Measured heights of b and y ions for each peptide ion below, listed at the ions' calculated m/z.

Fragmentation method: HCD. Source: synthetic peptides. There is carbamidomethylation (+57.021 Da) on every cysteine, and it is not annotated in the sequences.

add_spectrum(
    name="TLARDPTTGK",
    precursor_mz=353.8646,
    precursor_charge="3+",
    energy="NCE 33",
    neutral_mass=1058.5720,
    peaks={147.113: (0.60, "y1"), 204.134: (1.00, "y2"), 215.139: (0.16, "b2"), 252.145: (0.02, "y5(2+)"), 279.156: (0.03, "b5(2+)"), 305.182: (0.63, "y3"), 387.709: (0.05, "y7(2+)"), 406.230: (0.19, "y4"), 423.227: (0.88, "y8(2+)"), 479.769: (0.23, "y9(2+)"), 503.282: (0.51, "y5"), 557.304: (0.14, "b5"), 618.309: (0.06, "y6"), 654.357: (0.15, "b6"), 755.405: (0.06, "b7"), 774.410: (0.03, "y7"), 845.448: (0.04, "y8")}
)

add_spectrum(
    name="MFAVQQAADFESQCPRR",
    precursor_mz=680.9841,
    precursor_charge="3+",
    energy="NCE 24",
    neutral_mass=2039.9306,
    peaks={175.119: (0.05, "y1"), 279.116: (0.33, "b2"), 350.153: (0.35, "b3"), 449.222: (0.08, "b4"), 540.256: (0.14, "y8(2+)"), 577.280: (0.03, "b5"), 633.288: (0.10, "y10(2+)"), 668.807: (0.24, "y11(2+)"), 705.339: (0.04, "b6"), 732.836: (0.31, "y12(2+)"), 796.865: (0.73, "y13(2+)"), 803.394: (0.04, "y6"), 846.400: (0.34, "y14(2+)"), 847.413: (0.19, "b8"), 881.918: (1.00, "y15(2+)"), 955.452: (0.20, "y16(2+)"), 1079.505: (0.05, "y8")}
)

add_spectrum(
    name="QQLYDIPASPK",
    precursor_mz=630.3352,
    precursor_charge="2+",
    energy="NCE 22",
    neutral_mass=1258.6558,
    peaks={147.113: (0.04, "y1"), 244.166: (0.16, "y2"), 257.124: (0.20, "b2"), 331.198: (0.06, "y3"), 370.208: (0.09, "b3"), 402.235: (0.03, "y4"), 445.735: (0.02, "y8(2+)"), 499.287: (1.00, "y5"), 502.277: (0.14, "y9(2+)"), 533.272: (0.02, "b4"), 566.306: (0.02, "y10(2+)"), 612.372: (0.29, "y6"), 648.299: (0.03, "b5"), 727.398: (0.53, "y7"), 761.383: (0.04, "b6"), 890.462: (0.47, "y8"), 1003.546: (0.34, "y9"), 1016.505: (0.01, "b9"), 1131.604: (0.03, "y10")}
)

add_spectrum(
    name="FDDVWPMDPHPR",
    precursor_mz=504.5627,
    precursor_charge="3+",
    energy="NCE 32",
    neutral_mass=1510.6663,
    peaks={175.119: (0.05, "y1"), 205.119: (0.03, "y3(2+)"), 253.645: (0.26, "y4(2+)"), 263.103: (0.18, "b2"), 272.172: (0.26, "y2"), 311.159: (0.01, "y5(2+)"), 376.679: (0.02, "y6(2+)"), 378.130: (0.43, "b3"), 409.231: (0.06, "y3"), 425.205: (0.40, "y7(2+)"), 477.198: (0.06, "b4"), 506.283: (1.00, "y4"), 518.245: (0.11, "y8(2+)"), 621.310: (0.16, "y5"), 663.277: (0.04, "b5"), 752.351: (0.10, "y6"), 760.330: (0.01, "b6"), 849.404: (0.47, "y7"), 1035.483: (0.03, "y8")}
)

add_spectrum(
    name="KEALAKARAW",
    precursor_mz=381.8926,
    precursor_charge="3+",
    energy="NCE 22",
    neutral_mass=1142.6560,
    peaks={205.097: (0.04, "y1"), 252.140: (0.03, "y4(2+)"), 258.145: (0.01, "b2"), 276.134: (0.01, "y2"), 316.187: (0.12, "y5(2+)"), 321.203: (0.01, "b6(2+)"), 329.182: (0.04, "b3"), 351.706: (0.09, "y6(2+)"), 356.721: (0.01, "b7(2+)"), 408.248: (0.05, "y7(2+)"), 432.235: (0.07, "y3"), 434.772: (0.02, "b8(2+)"), 442.266: (0.08, "b4"), 443.767: (0.26, "y8(2+)"), 503.272: (0.63, "y4"), 508.288: (1.00, "y9(2+)"), 513.303: (0.13, "b5"), 631.367: (0.15, "y5"), 702.405: (0.05, "y6")}
)

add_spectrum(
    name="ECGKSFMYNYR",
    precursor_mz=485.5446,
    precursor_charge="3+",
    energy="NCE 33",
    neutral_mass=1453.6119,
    peaks={175.119: (0.29, "y1"), 290.081: (0.03, "b2"), 308.148: (0.03, "y4(2+)"), 338.182: (0.18, "y2"), 452.225: (0.61, "y3"), 554.766: (0.03, "y8(2+)"), 559.226: (0.02, "b9(2+)"), 583.277: (0.07, "y9(2+)"), 615.289: (1.00, "y4"), 663.292: (0.16, "y10(2+)"), 709.297: (0.02, "b6"), 746.329: (0.29, "y5"), 893.397: (0.09, "y6"), 980.429: (0.17, "y7")}
)

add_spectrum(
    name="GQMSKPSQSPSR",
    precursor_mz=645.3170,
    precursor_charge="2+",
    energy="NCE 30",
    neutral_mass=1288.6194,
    peaks={175.119: (0.02, "y1"), 186.087: (0.30, "b2"), 317.128: (0.09, "b3"), 359.204: (0.03, "y3"), 379.693: (0.02, "y7(2+)"), 404.160: (0.10, "b4"), 443.741: (0.05, "y8(2+)"), 446.236: (0.04, "y4"), 487.257: (0.06, "y9(2+)"), 532.255: (0.02, "b5"), 552.777: (0.13, "y10(2+)"), 574.294: (0.01, "y5"), 616.806: (0.01, "y11(2+)"), 629.308: (0.01, "b6"), 661.326: (0.03, "y6"), 716.340: (0.01, "b7"), 758.379: (1.00, "y7"), 844.398: (0.01, "b8"), 886.474: (0.08, "y8"), 931.430: (0.01, "b9"), 973.506: (0.16, "y9"), 1104.547: (0.12, "y10")}
)

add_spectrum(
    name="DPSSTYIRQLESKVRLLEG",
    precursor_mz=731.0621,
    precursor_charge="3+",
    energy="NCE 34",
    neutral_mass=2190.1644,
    peaks={213.087: (0.29, "b2"), 300.119: (0.20, "b3"), 451.277: (0.08, "y8(2+)"), 488.199: (0.05, "b5"), 686.420: (0.11, "y6"), 714.420: (0.15, "y12(2+)"), 770.962: (0.23, "y13(2+)"), 814.515: (0.06, "y7"), 852.494: (0.42, "y14(2+)"), 901.547: (0.19, "y8"), 903.018: (0.55, "y15(2+)"), 946.534: (0.73, "y16(2+)"), 990.050: (1.00, "y17(2+)"), 1030.589: (0.16, "y9")}
)

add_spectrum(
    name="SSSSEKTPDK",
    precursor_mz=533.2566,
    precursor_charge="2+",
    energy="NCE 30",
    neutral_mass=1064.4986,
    peaks={147.113: (0.72, "y1"), 175.071: (0.56, "b2"), 262.140: (0.08, "y2"), 359.193: (0.58, "y3"), 402.709: (0.12, "y7(2+)"), 446.225: (1.00, "y8(2+)"), 460.240: (0.44, "y4"), 489.741: (0.59, "y9(2+)"), 588.335: (0.26, "y5"), 707.321: (0.32, "b7"), 717.378: (0.28, "y6"), 804.410: (0.54, "y7"), 891.442: (0.86, "y8"), 919.400: (0.53, "b9")}
)